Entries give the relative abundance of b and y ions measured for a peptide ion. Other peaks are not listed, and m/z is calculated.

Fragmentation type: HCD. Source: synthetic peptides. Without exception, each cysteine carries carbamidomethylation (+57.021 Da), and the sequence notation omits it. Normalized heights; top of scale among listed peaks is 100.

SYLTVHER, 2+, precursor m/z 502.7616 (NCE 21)
```
175.119 ... 8% "y1"
251.103 ... 83% "b2"
304.162 ... 11% "y2"
321.172 ... 10% "y5²⁺"
364.187 ... 26% "b3"
377.714 ... 100% "y6²⁺"
441.220 ... 41% "y3"
459.246 ... 17% "y7²⁺"
465.234 ... 13% "b4"
540.289 ... 34% "y4"
564.303 ... 3% "b5"
641.337 ... 88% "y5"
701.362 ... 5% "b6"
754.421 ... 66% "y6"
830.404 ... 4% "b7"
```

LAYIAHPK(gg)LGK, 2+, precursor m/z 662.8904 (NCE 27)
```
147.113 ... 22% "y1"
185.128 ... 15% "b2"
204.134 ... 22% "y2"
317.218 ... 11% "y3"
348.192 ... 65% "b3"
432.756 ... 9% "y7²⁺"
461.276 ... 13% "b4"
489.298 ... 15% "y8²⁺"
532.313 ... 16% "b5"
570.830 ... 64% "y9²⁺"
656.409 ... 100% "y5"
669.372 ... 36% "b6"
793.468 ... 69% "y6"
864.505 ... 86% "y7"
977.589 ... 25% "y8"
1121.647 ... 11% "b9"
1140.652 ... 19% "y9"
```

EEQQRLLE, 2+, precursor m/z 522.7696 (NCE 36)
```
148.060 ... 92% "y1"
259.092 ... 11% "b2"
261.145 ... 38% "y2"
336.159 ... 11% "b5²⁺"
530.330 ... 65% "y4"
658.388 ... 80% "y5"
671.311 ... 55% "b5"
784.395 ... 36% "b6"
786.447 ... 100% "y6"
897.479 ... 14% "b7"
915.489 ... 12% "y7"
```

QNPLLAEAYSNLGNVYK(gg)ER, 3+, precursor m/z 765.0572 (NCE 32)
```
175.119 ... 16% "y1"
243.109 ... 25% "b2"
304.162 ... 8% "y2"
340.162 ... 4% "b3"
453.246 ... 7% "b4"
546.299 ... 15% "y3"
566.330 ... 7% "b5"
637.367 ... 8% "b6"
647.331 ... 3% "y10²⁺"
709.363 ... 54% "y4"
766.409 ... 8% "b7"
808.431 ... 21% "y5"
837.446 ... 13% "b8"
864.421 ... 3% "y14²⁺"
922.474 ... 22% "y6"
979.496 ... 100% "y7"
1000.510 ... 4% "b9"
1087.542 ... 3% "b10"
1092.580 ... 20% "y8"
1206.623 ... 14% "y9"
1293.655 ... 25% "y10"
1456.718 ... 9% "y11"
1527.755 ... 6% "y12"
1656.798 ... 3% "y13"
1727.835 ... 4% "y14"
```